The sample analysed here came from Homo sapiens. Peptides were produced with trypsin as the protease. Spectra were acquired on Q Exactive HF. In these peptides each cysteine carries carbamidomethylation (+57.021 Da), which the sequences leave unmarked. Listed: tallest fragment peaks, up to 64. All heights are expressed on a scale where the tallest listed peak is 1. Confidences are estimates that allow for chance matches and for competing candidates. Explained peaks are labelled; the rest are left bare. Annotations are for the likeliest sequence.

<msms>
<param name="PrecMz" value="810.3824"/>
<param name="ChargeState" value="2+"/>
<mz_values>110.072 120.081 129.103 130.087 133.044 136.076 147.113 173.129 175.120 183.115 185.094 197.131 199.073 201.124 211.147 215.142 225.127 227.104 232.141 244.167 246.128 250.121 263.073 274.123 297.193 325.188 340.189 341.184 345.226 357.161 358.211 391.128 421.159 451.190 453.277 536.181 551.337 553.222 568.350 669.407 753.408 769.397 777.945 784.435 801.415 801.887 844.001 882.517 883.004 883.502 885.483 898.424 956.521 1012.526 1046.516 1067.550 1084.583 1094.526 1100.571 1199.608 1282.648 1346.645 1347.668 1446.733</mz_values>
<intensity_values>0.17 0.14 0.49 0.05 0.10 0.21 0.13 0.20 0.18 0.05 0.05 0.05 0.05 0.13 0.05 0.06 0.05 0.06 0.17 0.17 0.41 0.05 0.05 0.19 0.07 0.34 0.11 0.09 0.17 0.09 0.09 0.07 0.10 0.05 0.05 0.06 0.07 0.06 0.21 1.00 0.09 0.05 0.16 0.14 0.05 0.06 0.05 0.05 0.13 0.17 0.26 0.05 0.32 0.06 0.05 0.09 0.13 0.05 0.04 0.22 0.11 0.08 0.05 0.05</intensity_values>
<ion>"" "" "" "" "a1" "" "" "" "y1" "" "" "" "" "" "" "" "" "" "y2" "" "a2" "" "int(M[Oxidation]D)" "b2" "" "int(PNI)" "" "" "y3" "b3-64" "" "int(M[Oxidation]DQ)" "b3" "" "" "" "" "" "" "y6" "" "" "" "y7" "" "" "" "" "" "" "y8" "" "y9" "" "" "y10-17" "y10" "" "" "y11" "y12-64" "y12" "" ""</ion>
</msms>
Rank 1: CLM[Oxidation]DQATDPNILGR
P(correct): 0.99
Mods: oxidation on M3 | Calculated mass: 1618.7443 Da | Bond coverage: 10 of 13 | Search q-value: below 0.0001 | Source protein: DNA-dependent protein kinase catalytic subunit (PRKDC, P78527) | Protein positions: 4106-4119 | Order taken from the database: C1-L2, P9-I11